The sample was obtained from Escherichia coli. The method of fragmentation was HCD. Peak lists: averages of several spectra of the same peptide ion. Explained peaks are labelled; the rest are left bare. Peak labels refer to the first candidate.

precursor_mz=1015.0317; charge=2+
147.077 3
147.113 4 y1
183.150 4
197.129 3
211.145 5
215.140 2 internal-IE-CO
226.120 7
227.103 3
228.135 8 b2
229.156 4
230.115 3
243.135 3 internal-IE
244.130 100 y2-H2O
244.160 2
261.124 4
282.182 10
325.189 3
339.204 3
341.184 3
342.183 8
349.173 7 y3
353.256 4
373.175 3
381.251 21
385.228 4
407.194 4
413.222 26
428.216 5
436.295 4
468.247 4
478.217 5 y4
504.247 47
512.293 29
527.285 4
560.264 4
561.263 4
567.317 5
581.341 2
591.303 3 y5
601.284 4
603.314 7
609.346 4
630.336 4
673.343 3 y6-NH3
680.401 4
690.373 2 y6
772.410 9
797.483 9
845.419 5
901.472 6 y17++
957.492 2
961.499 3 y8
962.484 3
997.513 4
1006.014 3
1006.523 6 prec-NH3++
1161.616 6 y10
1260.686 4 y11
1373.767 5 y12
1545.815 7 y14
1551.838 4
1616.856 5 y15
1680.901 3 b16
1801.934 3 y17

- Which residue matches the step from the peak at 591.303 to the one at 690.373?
  The step is 99.070; valine (V) has residue mass 99.068 and matches it.

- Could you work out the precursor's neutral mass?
  Mass (neutral) 2028.049 Da, computed as (m/z − 1.00728) × 2.

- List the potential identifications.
    VQNAAGDIVSLRDVIESDK [99%]